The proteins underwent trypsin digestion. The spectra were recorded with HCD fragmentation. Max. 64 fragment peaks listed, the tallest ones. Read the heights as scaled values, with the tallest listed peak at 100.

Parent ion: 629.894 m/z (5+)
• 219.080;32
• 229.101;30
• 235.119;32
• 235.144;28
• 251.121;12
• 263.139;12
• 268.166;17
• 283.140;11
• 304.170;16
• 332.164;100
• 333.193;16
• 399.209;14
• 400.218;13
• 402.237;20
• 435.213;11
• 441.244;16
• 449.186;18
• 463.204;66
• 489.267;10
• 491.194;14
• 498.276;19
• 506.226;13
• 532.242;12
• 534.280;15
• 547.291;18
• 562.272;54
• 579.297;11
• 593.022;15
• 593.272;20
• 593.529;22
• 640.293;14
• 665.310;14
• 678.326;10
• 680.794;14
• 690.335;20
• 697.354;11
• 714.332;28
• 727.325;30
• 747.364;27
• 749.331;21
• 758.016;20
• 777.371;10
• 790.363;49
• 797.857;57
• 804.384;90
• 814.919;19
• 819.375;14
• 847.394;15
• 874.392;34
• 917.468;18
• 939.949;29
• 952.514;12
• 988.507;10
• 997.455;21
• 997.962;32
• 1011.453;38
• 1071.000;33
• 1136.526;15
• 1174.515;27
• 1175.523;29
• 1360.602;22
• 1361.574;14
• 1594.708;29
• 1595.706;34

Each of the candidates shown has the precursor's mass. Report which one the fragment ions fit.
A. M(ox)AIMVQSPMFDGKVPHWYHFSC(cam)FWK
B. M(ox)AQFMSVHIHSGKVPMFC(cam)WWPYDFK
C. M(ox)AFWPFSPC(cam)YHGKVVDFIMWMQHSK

A. Matching the b and y ions to the spectrum gives 29 for A, 1 for B and 2 for C.

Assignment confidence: firm, 99%
Fragment assignments: 332.164 (b3), 463.204 (b4), 797.857 (y11(2+)), 562.272 (b5), 790.363 (y18(3+)), 1011.453 (y7), 874.392 (y6), 1595.706 (y11 iso1), 1071.000 (y16(2+)), 235.119 (internal PH), 997.962 (y15(2+) iso1), 219.080 (b2), 229.101 (internal PM), 727.325 (y5), 1594.708 (y11), 939.949 (y14(2+)), 1175.523 (y8 iso1), 714.332 (y16(3+)), 1174.515 (y8), 1360.602 (y9), 997.455 (y15(2+)), 749.331 (y10(2+)), 758.016 (b19(3+)), 690.335 (b6), 498.276 (b5-CH4SO), 268.166 (b3-CH4SO), 304.170 (a3), 333.193 (y2), 1136.526 (b19(2+)), 534.280 (a5), 847.394 (y12(2+)), 640.293 (y4), 819.375 (y19(3+)), 680.794 (y9(2+)), 665.310 (y15(3+)), 399.209 (b4-CH4SO), 491.194 (internal PMFD), 506.226 (y7(2+)), 400.218 (internal DGKV), 532.242 (y11(3+)), 435.213 (a4), 777.371 (b7)